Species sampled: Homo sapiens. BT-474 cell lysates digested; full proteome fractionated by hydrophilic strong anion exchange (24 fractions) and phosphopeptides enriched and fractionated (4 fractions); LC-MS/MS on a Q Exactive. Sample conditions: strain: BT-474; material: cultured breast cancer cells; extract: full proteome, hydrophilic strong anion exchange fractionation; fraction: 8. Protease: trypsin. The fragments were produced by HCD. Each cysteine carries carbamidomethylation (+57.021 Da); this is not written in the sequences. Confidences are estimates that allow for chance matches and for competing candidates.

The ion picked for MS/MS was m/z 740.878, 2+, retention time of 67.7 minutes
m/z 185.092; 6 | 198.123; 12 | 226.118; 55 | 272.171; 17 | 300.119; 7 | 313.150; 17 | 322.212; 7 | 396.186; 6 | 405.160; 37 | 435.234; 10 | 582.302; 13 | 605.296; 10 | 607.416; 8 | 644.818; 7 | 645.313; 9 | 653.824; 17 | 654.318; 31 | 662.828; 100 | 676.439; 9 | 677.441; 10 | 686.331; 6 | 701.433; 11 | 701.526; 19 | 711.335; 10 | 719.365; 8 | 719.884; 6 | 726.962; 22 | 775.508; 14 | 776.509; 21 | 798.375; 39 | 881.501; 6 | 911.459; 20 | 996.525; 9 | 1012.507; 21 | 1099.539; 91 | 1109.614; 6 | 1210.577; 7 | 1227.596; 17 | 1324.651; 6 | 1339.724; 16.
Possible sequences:
#1 (carb)-IPQSTLSEFYPR (prob. 90%)
Elemental formula: C67H101N17O21; Protein: V-type proton ATPase subunit B, brain isoform (ATP6V1B2, P21281); Protein positions: 495-506; Protein's organism: Homo sapiens; Order not fixed by the main ion series: S7-E8, P11-R12
Explained peaks: 272.171 y2; 435.234 y3; 582.302 y4; 798.375 y6; 911.459 y7; 1012.507 y8; 1099.539 y9; 1227.596 y10; 1324.651 y11; 662.828 y11(2+); 1210.577 y10-NH3; 605.296 y10-H2O(2+); 653.824 y11-H2O(2+); 654.318 y11-NH3(2+); 198.123 int(PQ-CO); 226.118 int(PQ); 313.150 int(PQS)